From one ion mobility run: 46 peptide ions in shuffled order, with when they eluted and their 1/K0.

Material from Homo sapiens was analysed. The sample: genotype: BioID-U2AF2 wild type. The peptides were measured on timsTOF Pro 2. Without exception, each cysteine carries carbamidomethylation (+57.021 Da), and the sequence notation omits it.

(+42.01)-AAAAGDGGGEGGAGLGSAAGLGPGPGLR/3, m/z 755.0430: 74.1 min, 1/K0 1.067
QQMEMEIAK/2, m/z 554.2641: 43.6 min, 1/K0 0.942
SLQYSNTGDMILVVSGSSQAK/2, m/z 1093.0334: 74.9 min, 1/K0 1.266
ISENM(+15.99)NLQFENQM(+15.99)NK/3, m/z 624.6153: 46.0 min, 1/K0 0.896
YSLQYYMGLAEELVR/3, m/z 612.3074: 102.7 min, 1/K0 0.909
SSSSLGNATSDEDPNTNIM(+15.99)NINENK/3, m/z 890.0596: 53.3 min, 1/K0 1.009
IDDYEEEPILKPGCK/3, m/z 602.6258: 54.2 min, 1/K0 0.917
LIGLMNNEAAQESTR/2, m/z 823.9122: 58.2 min, 1/K0 1.081
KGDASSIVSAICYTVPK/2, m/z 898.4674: 69.6 min, 1/K0 1.152
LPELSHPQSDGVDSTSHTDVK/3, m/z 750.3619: 43.5 min, 1/K0 1.023
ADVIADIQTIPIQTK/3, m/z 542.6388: 77.8 min, 1/K0 0.878
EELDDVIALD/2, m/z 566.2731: 83.2 min, 1/K0 0.887
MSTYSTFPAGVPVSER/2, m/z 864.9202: 65.1 min, 1/K0 1.086
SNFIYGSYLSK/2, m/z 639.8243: 63.7 min, 1/K0 0.968
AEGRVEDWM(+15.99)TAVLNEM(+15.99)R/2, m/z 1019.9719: 59.0 min, 1/K0 1.202
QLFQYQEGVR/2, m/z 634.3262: 55.0 min, 1/K0 0.949
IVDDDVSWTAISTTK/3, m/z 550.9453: 68.7 min, 1/K0 0.874
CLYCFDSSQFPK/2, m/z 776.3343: 68.6 min, 1/K0 1.037
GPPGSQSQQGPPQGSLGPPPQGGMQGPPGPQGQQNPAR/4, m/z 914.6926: 56.6 min, 1/K0 0.921
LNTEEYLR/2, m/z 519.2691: 47.8 min, 1/K0 0.883
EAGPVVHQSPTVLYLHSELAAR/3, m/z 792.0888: 70.8 min, 1/K0 1.108
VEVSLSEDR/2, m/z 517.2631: 41.7 min, 1/K0 0.891
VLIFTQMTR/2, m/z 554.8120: 67.6 min, 1/K0 0.911
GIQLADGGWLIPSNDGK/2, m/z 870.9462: 82.3 min, 1/K0 1.090
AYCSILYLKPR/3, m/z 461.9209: 58.7 min, 1/K0 0.818
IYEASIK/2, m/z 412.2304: 53.2 min, 1/K0 0.784
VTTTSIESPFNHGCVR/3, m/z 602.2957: 52.9 min, 1/K0 0.885
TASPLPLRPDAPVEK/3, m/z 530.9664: 55.0 min, 1/K0 0.890
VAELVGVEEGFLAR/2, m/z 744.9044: 80.4 min, 1/K0 1.018
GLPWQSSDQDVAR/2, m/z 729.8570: 57.7 min, 1/K0 1.022
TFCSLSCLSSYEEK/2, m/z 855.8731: 65.6 min, 1/K0 1.098
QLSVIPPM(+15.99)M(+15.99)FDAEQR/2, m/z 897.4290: 67.4 min, 1/K0 1.102
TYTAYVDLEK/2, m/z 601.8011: 56.0 min, 1/K0 0.945
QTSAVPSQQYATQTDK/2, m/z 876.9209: 35.5 min, 1/K0 1.097
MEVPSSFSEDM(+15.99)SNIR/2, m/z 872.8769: 59.9 min, 1/K0 1.099
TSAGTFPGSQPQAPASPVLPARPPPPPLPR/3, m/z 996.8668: 73.0 min, 1/K0 1.066
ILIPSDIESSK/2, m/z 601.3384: 60.9 min, 1/K0 0.927
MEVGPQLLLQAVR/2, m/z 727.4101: 89.1 min, 1/K0 1.019
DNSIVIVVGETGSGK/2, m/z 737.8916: 64.7 min, 1/K0 1.085
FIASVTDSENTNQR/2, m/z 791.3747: 44.7 min, 1/K0 1.038
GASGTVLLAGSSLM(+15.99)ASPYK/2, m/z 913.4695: 68.0 min, 1/K0 1.159
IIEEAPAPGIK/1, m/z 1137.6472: 49.5 min, 1/K0 1.421
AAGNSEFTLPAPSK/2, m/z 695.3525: 56.6 min, 1/K0 0.996
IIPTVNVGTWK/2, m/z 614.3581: 69.2 min, 1/K0 0.937
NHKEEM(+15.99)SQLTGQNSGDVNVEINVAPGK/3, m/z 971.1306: 52.6 min, 1/K0 1.039
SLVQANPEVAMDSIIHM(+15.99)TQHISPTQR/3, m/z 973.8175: 75.9 min, 1/K0 1.122